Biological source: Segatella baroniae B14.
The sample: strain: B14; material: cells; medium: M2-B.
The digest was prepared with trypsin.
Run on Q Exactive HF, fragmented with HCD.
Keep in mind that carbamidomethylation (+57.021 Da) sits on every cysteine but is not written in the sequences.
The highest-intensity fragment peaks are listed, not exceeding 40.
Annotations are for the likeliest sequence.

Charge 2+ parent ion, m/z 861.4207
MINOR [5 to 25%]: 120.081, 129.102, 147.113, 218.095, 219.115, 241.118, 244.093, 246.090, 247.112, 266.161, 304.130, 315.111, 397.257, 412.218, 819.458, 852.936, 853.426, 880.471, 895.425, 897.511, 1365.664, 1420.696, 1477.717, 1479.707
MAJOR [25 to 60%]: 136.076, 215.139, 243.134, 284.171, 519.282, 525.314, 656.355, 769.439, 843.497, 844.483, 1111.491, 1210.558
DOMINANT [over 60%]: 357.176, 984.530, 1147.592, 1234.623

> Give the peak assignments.
147.113 [y1]; 284.171 [y2]; 397.257 [y3]; 525.314 [y5]; 656.355 [y6]; 769.439 [y7]; 984.530 [y9]; 1147.592 [y10]; 1234.623 [y11]; 1365.664 [y12]; 1479.707 [y13]; 243.134 [b2]; 357.176 [b3]; 129.102 [y1-H2O]; 266.161 [y2-H2O]; 880.471 [y8-NH3]; 215.139 [a2]; 218.095 [internal NM-CO]; 244.093 [internal EN]; 246.090 [internal NM]; 136.076 [Imm-Y]

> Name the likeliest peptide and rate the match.
LENMSYSQLMGALHK
Posterior probability: 99%
Probably mixed in: M(+15.99)VGPIVSELANDYDGK (2+), giving 247.112 [b2]; 304.130 [b3]; 1111.491 [y10]; 1210.558 [y11]; 1420.696 [y13]; 1477.717 [y14]